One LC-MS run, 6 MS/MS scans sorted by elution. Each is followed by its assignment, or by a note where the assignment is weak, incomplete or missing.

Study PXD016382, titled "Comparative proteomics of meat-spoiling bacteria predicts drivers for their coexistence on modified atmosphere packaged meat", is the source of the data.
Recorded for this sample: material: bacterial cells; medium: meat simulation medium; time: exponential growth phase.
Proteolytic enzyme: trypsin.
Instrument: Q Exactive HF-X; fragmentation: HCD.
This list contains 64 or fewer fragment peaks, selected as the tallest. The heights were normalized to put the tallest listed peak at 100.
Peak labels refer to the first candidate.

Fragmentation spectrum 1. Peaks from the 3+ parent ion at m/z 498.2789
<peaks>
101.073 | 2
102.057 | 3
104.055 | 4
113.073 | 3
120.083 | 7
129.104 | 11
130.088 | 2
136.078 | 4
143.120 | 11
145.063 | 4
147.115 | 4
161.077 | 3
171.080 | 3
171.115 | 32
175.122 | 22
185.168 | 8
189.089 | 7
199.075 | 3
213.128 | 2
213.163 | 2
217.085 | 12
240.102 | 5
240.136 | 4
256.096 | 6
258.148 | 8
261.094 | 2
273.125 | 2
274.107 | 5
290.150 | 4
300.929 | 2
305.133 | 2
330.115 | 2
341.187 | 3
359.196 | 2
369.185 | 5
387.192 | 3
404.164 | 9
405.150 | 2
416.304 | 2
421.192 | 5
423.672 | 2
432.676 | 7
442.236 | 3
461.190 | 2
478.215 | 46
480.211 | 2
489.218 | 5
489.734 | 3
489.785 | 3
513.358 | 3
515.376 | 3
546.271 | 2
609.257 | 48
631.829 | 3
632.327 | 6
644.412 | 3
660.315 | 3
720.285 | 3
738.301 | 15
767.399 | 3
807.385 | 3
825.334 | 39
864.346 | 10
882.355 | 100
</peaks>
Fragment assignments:
* 147.115 = y1 +K
* 213.163 = b2 +VL
* 130.088 = y1-NH3
* 631.829 = y10-H2O++
* 185.168 = a2
* 136.078 = Y immonium
Ranked matches:
- VLQQEYSEQLKK, probability 0.60

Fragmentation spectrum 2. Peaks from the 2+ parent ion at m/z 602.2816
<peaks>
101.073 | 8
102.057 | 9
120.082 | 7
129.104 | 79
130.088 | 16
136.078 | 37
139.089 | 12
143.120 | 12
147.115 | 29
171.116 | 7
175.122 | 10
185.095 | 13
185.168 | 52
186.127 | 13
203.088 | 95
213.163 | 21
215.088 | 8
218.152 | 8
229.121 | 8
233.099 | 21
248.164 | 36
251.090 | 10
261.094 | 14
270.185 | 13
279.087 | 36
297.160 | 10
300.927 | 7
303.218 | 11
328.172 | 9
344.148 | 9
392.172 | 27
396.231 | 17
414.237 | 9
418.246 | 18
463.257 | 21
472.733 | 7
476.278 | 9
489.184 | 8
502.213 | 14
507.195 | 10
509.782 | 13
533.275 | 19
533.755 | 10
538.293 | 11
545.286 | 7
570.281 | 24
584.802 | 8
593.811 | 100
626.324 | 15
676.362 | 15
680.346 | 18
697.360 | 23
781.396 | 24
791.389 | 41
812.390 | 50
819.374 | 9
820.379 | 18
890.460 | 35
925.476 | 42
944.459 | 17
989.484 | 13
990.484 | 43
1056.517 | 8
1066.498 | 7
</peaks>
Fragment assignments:
* 147.115 = y1 +K
* 248.164 = y2 +T
* 463.257 = y4 +SQ
* 626.324 = y5 +Y
* 697.360 = y6 +A
* 812.390 = y7 +D
* 925.476 = y8 +L
* 1056.517 = y9 +M
* 279.087 = b2 +M[Oxidation]M
* 392.172 = b3 +L
* 129.104 = y1-H2O
* 130.088 = y1-NH3
* 215.088 = b2-CH4SO
* 328.172 = b3-CH4SO
* 251.090 = a2
* 570.281 = precursor-CH4SO++
* 101.073 = Q immonium
* 136.078 = Y immonium
Ranked matches:
- M[Oxidation]MLDAYSQTK, probability 0.95
- MM[Oxidation]LDAYSQTK, probability 0.05
Mass error: +14.5 ppm
Protein: Putative aldehyde dehydrogenase AldA (BTBSAS_90104, A0A1D2JTI4)
Protein's organism: Brochothrix thermosphacta

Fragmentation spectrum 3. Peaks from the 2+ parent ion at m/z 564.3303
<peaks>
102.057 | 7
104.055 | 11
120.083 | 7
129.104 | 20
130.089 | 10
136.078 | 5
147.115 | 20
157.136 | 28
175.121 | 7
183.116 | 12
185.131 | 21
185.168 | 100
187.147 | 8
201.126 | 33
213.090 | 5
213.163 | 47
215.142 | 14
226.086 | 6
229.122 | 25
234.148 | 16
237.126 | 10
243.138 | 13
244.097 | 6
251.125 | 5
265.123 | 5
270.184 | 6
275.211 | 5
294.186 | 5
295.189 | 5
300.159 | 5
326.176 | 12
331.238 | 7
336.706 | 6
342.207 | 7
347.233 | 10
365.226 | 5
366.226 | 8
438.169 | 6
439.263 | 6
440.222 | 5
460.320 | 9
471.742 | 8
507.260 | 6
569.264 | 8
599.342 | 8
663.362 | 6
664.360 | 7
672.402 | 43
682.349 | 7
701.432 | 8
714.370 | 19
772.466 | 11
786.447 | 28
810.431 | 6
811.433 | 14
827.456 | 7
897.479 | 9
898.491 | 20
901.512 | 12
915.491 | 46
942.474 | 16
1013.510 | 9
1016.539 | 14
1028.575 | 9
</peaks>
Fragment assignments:
* 147.115 = y1 +K
* 234.148 = y2 +S
* 347.233 = y3 +I
* 460.320 = y4 +L
* 672.402 = y6 +PD
* 336.706 = y6++
* 786.447 = y7 +N
* 915.491 = y8 +E
* 1028.575 = y9 +L
* 213.163 = b2 +VL
* 342.207 = b3 +E
* 129.104 = y1-H2O
* 130.089 = y1-NH3
* 897.479 = y8-H2O
* 185.168 = a2
* 183.116 = int. IS-H2O
* 201.126 = int. IS
* 213.090 = int. PD
* 215.142 = int. LE-CO
* 226.086 = int. EN-H2O
* 229.122 = int. DL
* 243.138 = int. LE
* 244.097 = int. EN
* 326.176 = int. PDL
* 439.263 = int. PDLI
* 440.222 = int. NPDL
* 102.057 = E immonium
Ranked matches:
- VLENPDLISK, probability 0.90
Mass error: +20.1 ppm
Protein: Flotillin-like protein FloA (yqfA, A0A1D2LVS8)
Protein's organism: Brochothrix thermosphacta

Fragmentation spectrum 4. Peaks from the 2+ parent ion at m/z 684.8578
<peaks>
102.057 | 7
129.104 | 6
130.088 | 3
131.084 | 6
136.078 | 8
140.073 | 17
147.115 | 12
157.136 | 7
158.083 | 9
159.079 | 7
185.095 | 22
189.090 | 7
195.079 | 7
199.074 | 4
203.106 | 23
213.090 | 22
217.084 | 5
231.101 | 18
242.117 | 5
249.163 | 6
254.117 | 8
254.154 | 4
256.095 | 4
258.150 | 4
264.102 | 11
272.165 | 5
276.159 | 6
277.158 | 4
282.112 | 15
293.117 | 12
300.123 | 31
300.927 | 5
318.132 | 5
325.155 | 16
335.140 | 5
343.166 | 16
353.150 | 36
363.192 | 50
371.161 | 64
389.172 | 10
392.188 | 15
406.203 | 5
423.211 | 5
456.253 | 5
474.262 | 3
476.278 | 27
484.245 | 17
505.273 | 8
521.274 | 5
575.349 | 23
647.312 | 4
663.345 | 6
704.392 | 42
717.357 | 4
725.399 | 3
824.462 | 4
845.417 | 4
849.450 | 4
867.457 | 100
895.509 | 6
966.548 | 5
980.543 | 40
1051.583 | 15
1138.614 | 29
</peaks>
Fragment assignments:
* 147.115 = y1 +K
* 276.159 = y2 +E
* 363.192 = y3 +S
* 476.278 = y4 +I
* 575.349 = y5 +V
* 704.392 = y6 +E
* 867.457 = y7 +Y
* 980.543 = y8 +L
* 1051.583 = y9 +A
* 1138.614 = y10 +S
* 231.101 = b2 +ET
* 318.132 = b3 +S
* 389.172 = b4 +A
* 129.104 = y1-H2O
* 130.088 = y1-NH3
* 258.150 = y2-H2O
* 849.450 = y7-H2O
* 213.090 = b2-H2O
* 300.123 = b3-H2O
* 371.161 = b4-H2O
* 484.245 = b5-H2O
* 647.312 = b6-H2O
* 102.057 = a1
* 203.106 = a2
* 131.084 = int. SA-CO
* 159.079 = int. SA
* 189.090 = int. TS
* 199.074 = int. SE-H2O
* 217.084 = int. SE
* 249.163 = int. LY-CO
* 254.154 = int. SAL-H2O
* 272.165 = int. SAL
* 277.158 = int. LY
* 293.117 = int. YE
* 392.188 = int. YEV
* 406.203 = int. LYE
* 505.273 = int. LYEV
* 136.078 = Y immonium
Ranked matches:
- ETSALYEVISEK, probability 0.99
Mass error: +13.9 ppm
Protein: Signal recognition particle receptor FtsY (ftsY, A0A1D2KXM9)
Protein's organism: Brochothrix thermosphacta

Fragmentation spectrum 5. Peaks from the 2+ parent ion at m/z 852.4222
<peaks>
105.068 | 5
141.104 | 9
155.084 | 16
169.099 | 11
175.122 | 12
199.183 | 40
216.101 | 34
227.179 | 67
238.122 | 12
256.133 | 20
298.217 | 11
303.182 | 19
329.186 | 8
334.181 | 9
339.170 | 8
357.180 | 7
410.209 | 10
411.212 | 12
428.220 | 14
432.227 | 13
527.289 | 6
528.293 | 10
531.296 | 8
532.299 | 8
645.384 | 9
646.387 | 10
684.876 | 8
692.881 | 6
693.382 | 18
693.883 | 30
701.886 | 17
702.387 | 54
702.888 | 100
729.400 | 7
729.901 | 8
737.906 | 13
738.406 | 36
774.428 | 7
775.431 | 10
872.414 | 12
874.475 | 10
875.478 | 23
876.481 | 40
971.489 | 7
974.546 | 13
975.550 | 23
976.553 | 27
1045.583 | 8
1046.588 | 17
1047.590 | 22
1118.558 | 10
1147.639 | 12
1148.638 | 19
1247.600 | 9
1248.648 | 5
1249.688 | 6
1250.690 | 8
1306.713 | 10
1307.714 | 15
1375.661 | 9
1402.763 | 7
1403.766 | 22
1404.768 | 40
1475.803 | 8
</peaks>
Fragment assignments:
* 175.122 = y1 +R
* 872.414 = y6
* 971.489 = y7 +V
* 1118.558 = y8 +F
* 1247.600 = y9 +E
* 1375.661 = y10 +Q
* 216.101 = b2 +SQ
* 329.186 = b3 +I
Ranked matches:
- SQIQEFVSHFYYR, probability 0.90
Mass error: +11.4 ppm
Protein: Glucose-6-phosphate 1-dehydrogenase (zwf, A0A1D2LZM3)
Protein's organism: Brochothrix thermosphacta

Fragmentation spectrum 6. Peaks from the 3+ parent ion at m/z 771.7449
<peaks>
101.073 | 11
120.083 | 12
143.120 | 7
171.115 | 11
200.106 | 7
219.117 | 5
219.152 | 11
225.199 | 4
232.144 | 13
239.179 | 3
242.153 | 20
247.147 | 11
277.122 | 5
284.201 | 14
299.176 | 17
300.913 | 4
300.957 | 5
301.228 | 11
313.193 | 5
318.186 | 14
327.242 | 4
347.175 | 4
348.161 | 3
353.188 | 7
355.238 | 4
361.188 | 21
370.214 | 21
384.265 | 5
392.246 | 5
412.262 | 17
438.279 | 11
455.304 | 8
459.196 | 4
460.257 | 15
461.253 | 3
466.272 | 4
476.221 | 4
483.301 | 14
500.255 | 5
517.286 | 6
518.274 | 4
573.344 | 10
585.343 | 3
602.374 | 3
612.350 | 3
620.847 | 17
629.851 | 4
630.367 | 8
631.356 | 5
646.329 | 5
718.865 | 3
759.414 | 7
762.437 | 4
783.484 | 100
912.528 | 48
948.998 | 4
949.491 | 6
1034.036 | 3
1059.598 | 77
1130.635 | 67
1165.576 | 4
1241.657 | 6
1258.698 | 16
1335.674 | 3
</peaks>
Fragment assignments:
* 949.491 = y8
* 1165.576 = y10 +DT
* 1335.674 = y12 +GI
* 718.865 = y13++ +T
* 1034.036 = y19++
* 247.147 = b2 +VF
* 318.186 = b3 +A
* 1130.635 = b11-H2O
* 219.152 = a2
* 120.083 = F immonium
Ranked matches:
- VFAVFAELTGIDTDTTKEEVK, probability 0.90
Mass error: +14.7 ppm
Looks chimeric with: LGIQAFEPILVEGR (2+), giving b2 171.115, y2 232.144, b3 284.201, y3 361.188, b4 412.262, y4 460.257, y5 573.344, b6 630.367, b7 759.414, y7 783.484, y8 912.528, y9 1059.598